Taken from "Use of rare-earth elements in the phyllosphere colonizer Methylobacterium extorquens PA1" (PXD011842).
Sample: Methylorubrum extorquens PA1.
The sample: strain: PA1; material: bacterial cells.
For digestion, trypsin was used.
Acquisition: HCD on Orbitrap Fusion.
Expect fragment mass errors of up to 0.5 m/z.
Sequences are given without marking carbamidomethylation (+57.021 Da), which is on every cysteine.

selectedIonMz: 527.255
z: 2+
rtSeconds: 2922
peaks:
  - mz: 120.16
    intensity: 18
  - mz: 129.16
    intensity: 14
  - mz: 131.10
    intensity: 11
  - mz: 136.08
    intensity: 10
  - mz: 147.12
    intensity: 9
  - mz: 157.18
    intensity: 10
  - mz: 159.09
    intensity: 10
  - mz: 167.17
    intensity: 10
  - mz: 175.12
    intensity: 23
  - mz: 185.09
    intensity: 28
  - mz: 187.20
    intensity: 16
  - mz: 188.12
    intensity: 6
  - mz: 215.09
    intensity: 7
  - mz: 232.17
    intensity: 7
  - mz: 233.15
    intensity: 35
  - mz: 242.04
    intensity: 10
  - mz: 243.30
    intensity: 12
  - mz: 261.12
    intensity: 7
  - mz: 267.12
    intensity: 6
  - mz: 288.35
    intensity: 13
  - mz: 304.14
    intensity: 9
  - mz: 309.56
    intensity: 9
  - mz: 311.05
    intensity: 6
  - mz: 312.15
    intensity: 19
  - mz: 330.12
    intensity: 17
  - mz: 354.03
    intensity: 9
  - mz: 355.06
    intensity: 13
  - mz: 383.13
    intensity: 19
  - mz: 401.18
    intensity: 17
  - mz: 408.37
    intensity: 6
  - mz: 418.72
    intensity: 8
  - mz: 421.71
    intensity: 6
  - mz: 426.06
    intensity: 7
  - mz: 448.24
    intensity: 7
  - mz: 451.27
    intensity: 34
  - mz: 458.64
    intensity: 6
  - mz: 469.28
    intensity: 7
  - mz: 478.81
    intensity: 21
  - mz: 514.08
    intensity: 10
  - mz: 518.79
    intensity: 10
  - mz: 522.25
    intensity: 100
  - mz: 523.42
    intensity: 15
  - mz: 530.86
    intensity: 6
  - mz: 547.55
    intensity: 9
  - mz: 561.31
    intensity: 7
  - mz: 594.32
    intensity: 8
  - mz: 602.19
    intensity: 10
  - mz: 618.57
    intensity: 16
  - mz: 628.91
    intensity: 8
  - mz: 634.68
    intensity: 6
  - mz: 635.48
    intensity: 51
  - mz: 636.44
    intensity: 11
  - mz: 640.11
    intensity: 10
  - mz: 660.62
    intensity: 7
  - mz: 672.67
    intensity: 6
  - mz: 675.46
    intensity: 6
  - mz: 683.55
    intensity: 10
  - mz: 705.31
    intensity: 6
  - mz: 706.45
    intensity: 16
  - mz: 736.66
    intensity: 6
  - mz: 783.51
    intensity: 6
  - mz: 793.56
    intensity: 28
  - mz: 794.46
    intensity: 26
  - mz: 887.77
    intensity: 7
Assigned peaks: y1+ (175.12), y2+ (304.14), y3+ (451.27), y4+ (522.25), y5+ (635.48), y6+ (706.45), y6++ (354.03), y7+ (793.56), b2+ (261.12), y1-H2O+ (157.18), b3-H2O+ (330.12), b4-H2O+ (401.18), a2+ (233.15), F immonium (120.16), y4+ iso1 (523.42), y5+ iso1 (636.44)
Plausible peptides: {"EMSAIAFER": "99%"}
PTMs: none
Calculated monoisotopic mass: 1052.4961 Da
Share of listed intensity explained: 45%
Cleavages seen: 7 of 8
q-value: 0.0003
Measured neutral mass: 1052.495 Da